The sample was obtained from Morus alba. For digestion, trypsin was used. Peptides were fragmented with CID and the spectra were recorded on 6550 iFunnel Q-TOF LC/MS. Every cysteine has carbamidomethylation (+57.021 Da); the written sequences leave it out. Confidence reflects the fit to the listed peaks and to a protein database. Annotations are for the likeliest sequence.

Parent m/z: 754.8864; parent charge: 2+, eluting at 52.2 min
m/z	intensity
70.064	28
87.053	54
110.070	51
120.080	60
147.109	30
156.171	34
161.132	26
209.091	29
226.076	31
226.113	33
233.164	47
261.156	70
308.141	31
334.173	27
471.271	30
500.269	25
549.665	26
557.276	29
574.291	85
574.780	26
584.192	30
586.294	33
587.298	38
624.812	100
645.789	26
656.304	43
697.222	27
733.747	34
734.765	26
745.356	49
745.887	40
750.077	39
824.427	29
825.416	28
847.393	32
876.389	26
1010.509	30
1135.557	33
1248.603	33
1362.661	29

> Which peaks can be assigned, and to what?
147.11 [y1 +K]; 824.43 [y7]; 1010.51 [y9 +SV]; 574.29 [y10²⁺ +H]; 261.16 [b2 +FI]; 586.29 [b5 +THS]; 1135.56 [b10]; 1248.60 [b11 +I]; 624.81 [b11²⁺]; 1362.66 [b12 +N]; 233.16 [a2]; 745.89 [precursor-H2O²⁺]; 334.17 [int(VSF)]; 110.07 [Imm-H]; 120.08 [Imm-F]

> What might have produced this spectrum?
FITHSVSFSEINK, probability 99%

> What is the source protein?
Alcohol dehydrogenase 1 (L484_000865, W9SL73, Morus notabilis), residues 376 to 388; number of other genes with the same peptide: 1.

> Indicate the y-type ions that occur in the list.
y1, y7, y9 and y10.